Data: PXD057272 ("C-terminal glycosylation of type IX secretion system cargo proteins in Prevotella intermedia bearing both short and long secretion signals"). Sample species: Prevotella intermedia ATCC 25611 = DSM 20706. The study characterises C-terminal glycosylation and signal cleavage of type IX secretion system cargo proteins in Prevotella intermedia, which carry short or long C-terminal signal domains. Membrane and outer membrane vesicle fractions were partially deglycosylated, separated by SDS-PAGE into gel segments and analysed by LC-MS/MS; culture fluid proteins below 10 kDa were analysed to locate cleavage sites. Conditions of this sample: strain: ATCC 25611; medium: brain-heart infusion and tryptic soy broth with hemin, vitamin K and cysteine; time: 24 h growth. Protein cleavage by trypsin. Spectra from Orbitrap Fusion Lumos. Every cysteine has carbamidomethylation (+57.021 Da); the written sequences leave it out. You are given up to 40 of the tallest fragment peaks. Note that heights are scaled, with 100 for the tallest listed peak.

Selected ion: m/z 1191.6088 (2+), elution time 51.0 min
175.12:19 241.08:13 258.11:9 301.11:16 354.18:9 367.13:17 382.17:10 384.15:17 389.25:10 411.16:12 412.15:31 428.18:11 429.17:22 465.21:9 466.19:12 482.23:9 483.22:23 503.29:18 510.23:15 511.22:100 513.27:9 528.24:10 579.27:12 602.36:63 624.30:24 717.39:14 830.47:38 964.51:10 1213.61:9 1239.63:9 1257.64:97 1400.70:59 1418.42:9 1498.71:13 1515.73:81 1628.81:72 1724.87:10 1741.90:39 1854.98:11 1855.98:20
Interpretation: QEGNVLLLDE[Methyl]PTNDIDVNTLR 0.90
PTMs: methylation on E10
Elemental formula: C101H168N28O38
Share of listed intensity explained: 85%
Bonds covered: 14 of 20
Source protein: Energy-dependent translational throttle protein EttA (ettA, A0A246EX97)
Taxon: Prevotella intermedia
Measured neutral mass: 2381.203 Da
Fragment annotation:
b5-NH3+ 511.22
y11+ 1257.64
y13+ 1515.73
y14+ 1628.81
y5+ 602.36
y12+ 1400.70
y15+ 1741.90
y7+ 830.47
b4-NH3+ 412.15
b6-NH3+ 624.30
b4+ 429.17
y16+ M+1 1855.98
y1+ 175.12
y4+ 503.29
internal EGN 301.11
b5-H2O+ 510.23
y6+ 717.39
b2-NH3+ 241.08
y13-NH3+ 1498.71
b4-H2O+ 411.16
internal PTND 428.18
y16+ 1854.98
b5+ 528.24
y15-NH3+ 1724.87
y3+ 389.25
b9-H2O+ 964.51
y11-H2O+ 1239.63
b2+ 258.11